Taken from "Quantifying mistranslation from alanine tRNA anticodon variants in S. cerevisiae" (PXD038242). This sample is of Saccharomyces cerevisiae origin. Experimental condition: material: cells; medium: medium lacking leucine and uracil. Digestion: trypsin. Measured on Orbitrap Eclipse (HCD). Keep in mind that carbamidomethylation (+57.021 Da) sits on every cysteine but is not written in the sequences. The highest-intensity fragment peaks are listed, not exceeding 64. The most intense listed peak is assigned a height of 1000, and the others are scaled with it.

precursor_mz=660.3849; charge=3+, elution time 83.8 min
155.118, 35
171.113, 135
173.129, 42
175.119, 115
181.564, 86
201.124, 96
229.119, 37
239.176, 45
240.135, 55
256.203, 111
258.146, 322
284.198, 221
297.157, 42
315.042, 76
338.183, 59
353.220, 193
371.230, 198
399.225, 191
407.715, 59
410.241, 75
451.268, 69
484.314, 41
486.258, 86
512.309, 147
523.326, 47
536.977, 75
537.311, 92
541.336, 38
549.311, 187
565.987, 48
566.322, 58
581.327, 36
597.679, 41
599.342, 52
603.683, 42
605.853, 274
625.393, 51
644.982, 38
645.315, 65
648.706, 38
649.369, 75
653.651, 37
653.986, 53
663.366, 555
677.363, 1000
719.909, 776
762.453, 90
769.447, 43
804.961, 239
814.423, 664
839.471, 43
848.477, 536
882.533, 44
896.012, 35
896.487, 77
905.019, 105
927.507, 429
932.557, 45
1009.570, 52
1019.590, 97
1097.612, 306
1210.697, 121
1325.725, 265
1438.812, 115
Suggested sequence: GLLSK[Acetyl]IDIK[Acetyl]LHPELYR [90%]
Modifications: acetylation on K5 and acetylation on K9 | Mass error: +3.9 ppm | Share of listed intensity explained: 86% | Bonds covered: 13 of 15 | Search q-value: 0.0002 | Protein: Fimbrin (SAC6, P32599) | Residues whose order the peaks leave open: G1-L2, P12-E13
Matched peaks:
b2+: 171.113
internal LS-CO: 173.129
y1+: 175.119
internal LS: 201.124
internal ID: 229.119
internal SK[Acetyl]-H2O: 240.135
a3+: 256.203
internal SK[Acetyl]: 258.146
b3+: 284.198
y2+: 338.183
b4-H2O+: 353.220
b4+: 371.230
internal K[Acetyl]ID: 399.225
y6++: 407.715
y3+: 451.268
internal LLSK[Acetyl]: 484.314
internal SK[Acetyl]ID: 486.258
internal K[Acetyl]IDI: 512.309
b5-H2O+: 523.326
b5+: 541.336
y8++: 549.311
y13+++: 565.987
y13+++ M+1: 566.322
y14+++: 603.683
y9++: 605.853
y10++: 663.366
y5+: 677.363
y11++: 719.909
b7+: 769.447
y12++: 804.961
y6+: 814.423
y13-H2O++: 839.471
y13++: 848.477
b8+: 882.533
y14-H2O++: 896.012
y14++: 905.019
y7+: 927.507
y8+: 1097.612
y9+: 1210.697
y10+: 1325.725
y11+: 1438.812